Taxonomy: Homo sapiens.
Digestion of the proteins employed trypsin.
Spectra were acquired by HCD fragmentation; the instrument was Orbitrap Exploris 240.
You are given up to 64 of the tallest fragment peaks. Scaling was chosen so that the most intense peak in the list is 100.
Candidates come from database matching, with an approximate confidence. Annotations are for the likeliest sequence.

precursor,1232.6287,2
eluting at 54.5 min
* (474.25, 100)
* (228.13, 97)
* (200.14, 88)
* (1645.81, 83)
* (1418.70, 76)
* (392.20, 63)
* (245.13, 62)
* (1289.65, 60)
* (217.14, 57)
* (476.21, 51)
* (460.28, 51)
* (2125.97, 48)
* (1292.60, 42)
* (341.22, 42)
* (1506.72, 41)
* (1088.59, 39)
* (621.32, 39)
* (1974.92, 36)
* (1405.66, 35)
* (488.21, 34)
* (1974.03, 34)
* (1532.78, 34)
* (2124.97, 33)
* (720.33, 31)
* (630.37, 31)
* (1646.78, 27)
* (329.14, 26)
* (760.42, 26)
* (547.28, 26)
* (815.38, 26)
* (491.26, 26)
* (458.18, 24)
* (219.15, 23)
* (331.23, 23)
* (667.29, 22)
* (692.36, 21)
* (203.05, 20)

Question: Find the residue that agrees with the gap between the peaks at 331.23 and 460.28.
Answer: Difference 129.05, in line with glutamate (E) (residue mass 129.04).

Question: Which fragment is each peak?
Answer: y3 331.23, y4 460.28, y6 630.37, y10 1088.59, y12 1289.65, y13 1418.70, y15 1645.81, b2 245.13, b3 392.20, b4 491.26, b6 720.33, a2 217.14, int. VND 329.14, int. FVND 476.21

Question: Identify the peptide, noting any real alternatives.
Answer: LMFVNDVNLENSSLEEAVEALK
Confidence: strong

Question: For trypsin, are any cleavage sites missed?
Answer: Missed sites: 0.

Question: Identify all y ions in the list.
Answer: y3, y4, y6, y10, y12, y13 and y15.

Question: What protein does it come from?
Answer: Multiple PDZ domain protein (MPDZ, O75970), residues 751 to 772.